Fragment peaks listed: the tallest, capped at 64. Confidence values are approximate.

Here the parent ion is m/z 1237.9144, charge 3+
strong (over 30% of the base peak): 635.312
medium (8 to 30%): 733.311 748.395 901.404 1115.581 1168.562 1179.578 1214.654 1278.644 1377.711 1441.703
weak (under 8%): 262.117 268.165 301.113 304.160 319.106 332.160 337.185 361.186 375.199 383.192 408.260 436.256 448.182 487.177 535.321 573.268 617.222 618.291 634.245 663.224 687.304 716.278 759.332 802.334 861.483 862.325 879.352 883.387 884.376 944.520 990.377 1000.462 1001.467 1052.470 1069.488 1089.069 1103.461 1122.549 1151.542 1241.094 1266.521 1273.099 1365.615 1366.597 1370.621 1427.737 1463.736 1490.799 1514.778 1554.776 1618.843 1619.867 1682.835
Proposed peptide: VFNGEADPAPAVPESSM[+15.9949]DAQQLYVGNM[+15.9949]LLPYAER, secure, 99%
Modifications: oxidation on M17 and oxidation on M27 | Formula: C162H247N41O55S2 | Calculated monoisotopic mass: 3710.7233 Da | Bond coverage: 17 of 33 | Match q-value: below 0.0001 | Taxon: Phaeodactylum tricornutum
Fragment matches: 262.117 int(FN), 268.165 int(PAV), 301.113 int(NGE), 304.160 y2, 319.106 int(GNM[+15.9949]), 332.160 int(PYA), 337.185 int(PAPA), 361.186 b3, 375.199 y3, 436.256 int(PAPAV), 448.182 int(FNGE), 618.291 b6, 635.312 y5, 663.224 int(PESSM[+15.9949]D), 716.278 b7-NH3, 733.311 b7, 748.395 y6, 861.483 y7, 883.387 b9-H2O, 884.376 b9-NH3, 901.404 b9, 944.520 y8-CH4SO, 1052.470 b11-NH3, 1069.488 b11, 1115.581 y10-CH4SO, 1122.549 y9, 1151.542 b12-NH3, 1168.562 b12, 1179.578 y10, 1214.654 y11-CH4SO, 1278.644 y11, 1377.711 y12-CH4SO, 1441.703 y12, 1490.799 y13-CH4SO, 1554.776 y13, 1618.843 y14-CH4SO, 1682.835 y14

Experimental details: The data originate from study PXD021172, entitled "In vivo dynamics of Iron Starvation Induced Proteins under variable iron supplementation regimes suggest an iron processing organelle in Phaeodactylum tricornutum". Species of origin: Phaeodactylum tricornutum. Digestion protease: trypsin. The instrument used was Q Exactive Plus.